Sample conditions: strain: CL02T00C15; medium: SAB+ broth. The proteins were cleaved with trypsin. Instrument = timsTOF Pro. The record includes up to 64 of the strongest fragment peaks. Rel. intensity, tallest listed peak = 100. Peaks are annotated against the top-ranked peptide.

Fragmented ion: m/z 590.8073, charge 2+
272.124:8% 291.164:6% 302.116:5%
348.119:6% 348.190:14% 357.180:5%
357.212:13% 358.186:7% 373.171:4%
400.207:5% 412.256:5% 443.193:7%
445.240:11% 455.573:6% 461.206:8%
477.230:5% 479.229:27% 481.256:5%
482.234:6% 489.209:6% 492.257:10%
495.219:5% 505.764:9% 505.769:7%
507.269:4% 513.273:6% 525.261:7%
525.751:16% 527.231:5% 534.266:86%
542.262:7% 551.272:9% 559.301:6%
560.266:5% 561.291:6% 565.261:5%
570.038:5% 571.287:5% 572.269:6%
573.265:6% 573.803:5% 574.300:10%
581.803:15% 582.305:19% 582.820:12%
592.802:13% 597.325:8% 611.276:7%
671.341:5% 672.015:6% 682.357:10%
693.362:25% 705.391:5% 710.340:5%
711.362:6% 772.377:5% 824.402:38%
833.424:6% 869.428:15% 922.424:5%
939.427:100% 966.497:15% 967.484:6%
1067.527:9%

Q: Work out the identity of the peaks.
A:
m/z 291.164: y3 +GSK
m/z 348.190: y4 +G
m/z 479.229: y5 +M
m/z 693.362: y7 +TL
m/z 824.402: y8 +M
m/z 939.427: y9 +D
m/z 1067.527: y10 +K
m/z 534.266: y10^2
m/z 357.212: b3 +LKD
m/z 833.424: b7
m/z 574.300: y6-H2O
m/z 461.206: y9-H2O^2
m/z 525.261: y10-H2O^2
m/z 525.751: y10-NH3^2
m/z 571.287: b5-H2O
m/z 572.269: b5-NH3
m/z 581.803: p-H2O^2
m/z 582.305: p-H2O^2+i

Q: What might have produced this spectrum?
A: LKDMTLMGGSK (confidence 0.99)